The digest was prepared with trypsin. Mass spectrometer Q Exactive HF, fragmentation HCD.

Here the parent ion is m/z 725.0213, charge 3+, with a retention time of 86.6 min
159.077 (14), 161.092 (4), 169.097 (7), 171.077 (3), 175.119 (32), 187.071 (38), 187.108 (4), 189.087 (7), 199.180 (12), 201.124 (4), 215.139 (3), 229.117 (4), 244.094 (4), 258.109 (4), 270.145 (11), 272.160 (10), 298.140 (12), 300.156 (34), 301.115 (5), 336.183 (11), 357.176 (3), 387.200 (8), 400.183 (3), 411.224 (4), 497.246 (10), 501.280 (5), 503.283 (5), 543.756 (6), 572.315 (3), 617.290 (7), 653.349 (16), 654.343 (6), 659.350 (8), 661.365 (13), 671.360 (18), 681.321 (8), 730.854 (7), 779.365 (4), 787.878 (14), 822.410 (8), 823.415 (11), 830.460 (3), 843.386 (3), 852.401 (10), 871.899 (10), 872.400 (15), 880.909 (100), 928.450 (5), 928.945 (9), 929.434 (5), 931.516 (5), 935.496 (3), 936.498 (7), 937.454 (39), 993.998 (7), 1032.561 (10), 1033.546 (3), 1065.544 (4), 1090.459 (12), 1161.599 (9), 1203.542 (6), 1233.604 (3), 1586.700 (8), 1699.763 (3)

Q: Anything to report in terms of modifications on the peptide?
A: None.

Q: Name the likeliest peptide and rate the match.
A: GEIIGENVQFHYDQRPDR
Estimated confidence: 99%

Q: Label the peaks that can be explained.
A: 880.91: y14++, 937.45: y15++, 187.07: b2, 300.16: b3, 175.12: y1, 671.36: y5, 653.35: y5-H2O, 872.40: y14-NH3++, 159.08: a2, 787.88: y12++, 336.18: y5++, 497.25: internal DQRP, 852.40: y13++, 272.16: a3, 871.90: y14-H2O++, 928.95: y15-NH3++, 681.32: y10++, 387.20: y3, 617.29: y9++, 730.85: y11++, 994.00: y16++, 543.76: y8++, 928.45: y15-H2O++, 301.12: internal GEN, 779.37: y12-NH3++, 244.09: internal EN, 400.18: internal GENV, 843.39: y13-H2O++
Another precursor seems to contribute: VDPAELYSAPTQR/2 at m/z 723.87, with 501.28: y4, 572.32: y5, 659.35: y6, 822.41: y7, 935.50: y8